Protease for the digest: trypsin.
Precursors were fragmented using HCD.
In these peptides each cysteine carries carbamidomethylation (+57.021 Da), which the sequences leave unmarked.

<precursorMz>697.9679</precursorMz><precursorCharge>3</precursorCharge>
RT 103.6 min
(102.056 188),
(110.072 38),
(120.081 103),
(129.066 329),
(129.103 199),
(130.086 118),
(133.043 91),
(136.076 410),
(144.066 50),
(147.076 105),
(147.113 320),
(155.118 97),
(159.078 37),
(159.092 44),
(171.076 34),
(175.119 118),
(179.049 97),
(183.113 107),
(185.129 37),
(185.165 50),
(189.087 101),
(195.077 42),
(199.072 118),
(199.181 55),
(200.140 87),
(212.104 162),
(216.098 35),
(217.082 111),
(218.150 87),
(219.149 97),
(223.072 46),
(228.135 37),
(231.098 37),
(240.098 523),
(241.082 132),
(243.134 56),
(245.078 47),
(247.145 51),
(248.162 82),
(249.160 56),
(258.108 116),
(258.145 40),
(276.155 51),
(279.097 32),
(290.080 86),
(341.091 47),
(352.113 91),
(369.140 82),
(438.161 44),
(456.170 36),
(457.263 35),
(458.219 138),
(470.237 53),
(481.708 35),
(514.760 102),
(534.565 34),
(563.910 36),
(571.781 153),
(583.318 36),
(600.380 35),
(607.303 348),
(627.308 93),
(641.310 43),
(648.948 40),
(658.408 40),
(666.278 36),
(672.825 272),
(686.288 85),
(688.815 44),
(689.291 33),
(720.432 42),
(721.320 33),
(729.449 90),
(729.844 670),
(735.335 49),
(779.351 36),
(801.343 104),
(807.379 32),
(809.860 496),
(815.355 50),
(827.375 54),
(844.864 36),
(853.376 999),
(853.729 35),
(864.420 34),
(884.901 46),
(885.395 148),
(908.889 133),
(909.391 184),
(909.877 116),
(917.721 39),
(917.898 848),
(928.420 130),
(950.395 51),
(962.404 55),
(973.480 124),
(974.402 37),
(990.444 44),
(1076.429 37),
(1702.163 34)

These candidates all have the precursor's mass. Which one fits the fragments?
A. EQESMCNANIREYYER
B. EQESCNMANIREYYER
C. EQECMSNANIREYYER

B fits best. How many b and y ions match? 9 for A, 11 for B and 8 for C.

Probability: 0.99
Matched peaks:
| m/z | ion |
|---|---|
| 102.056 | a1 |
| 133.043 | Imm-C(cam) |
| 136.076 | Imm-Y |
| 175.119 | y1 |
| 189.087 | internal-ES-CO |
| 199.072 | internal-ES-H2O |
| 200.140 | internal-NI-CO |
| 217.082 | internal-ES |
| 228.135 | internal-NI |
| 240.098 | b2-H2O |
| 241.082 | b2-NH3 |
| 258.108 | b2 |
| 369.140 | b3-H2O |
| 456.170 | b4-H2O |
| 458.219 | y6++ |
| 514.760 | y7++ |
| 571.781 | y8++ |
| 607.303 | y9++ |
| 672.825 | y10++ |
| 729.844 | y11++ |
| 801.343 | y12-NH3++ |
| 809.860 | y12++ |
| 844.864 | y13-NH3++ |
| 853.376 | y13++ |
| 908.889 | y14-H2O++ |
| 909.391 | y14-NH3++ |
| 917.898 | y14++ |
| 950.395 | b15-H2O++ |